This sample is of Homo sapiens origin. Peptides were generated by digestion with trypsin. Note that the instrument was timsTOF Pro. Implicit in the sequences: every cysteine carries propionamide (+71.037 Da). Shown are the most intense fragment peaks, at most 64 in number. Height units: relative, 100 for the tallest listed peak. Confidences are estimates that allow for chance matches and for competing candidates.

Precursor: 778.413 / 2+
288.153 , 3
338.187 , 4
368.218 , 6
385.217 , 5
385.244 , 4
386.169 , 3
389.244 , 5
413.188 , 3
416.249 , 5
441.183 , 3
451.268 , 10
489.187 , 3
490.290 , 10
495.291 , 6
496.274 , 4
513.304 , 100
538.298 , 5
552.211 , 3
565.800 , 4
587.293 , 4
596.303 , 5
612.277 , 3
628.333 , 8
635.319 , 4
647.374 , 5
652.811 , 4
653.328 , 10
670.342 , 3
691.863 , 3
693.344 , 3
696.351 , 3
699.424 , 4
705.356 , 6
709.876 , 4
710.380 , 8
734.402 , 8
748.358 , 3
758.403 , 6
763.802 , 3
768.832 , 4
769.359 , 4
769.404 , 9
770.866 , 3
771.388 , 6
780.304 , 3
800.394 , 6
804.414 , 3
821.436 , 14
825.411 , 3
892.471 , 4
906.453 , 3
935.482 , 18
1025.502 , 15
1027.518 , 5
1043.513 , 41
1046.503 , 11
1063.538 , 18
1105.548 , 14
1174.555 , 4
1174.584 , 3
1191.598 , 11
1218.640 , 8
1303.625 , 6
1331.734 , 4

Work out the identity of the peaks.
416.249 → y(4)
513.304 → y(5)
628.333 → y(6)
1105.548 → y(10)
1218.640 → y(11)
1331.734 → y(12)
709.876 → y(13)^2
338.187 → b(3)
451.268 → b(4)
538.298 → b(5)
653.328 → b(6)
800.394 → b(7)
1043.513 → b(9)
705.356 → b(13)^2
495.291 → y(5)-H2O
496.274 → y(5)-NH3
635.319 → b(6)-H2O
1025.502 → b(9)-H2O
696.351 → b(13)-H2O^2
769.404 → prec-H2O^2

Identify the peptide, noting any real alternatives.
HSLISDFKDPPTAK (0.99)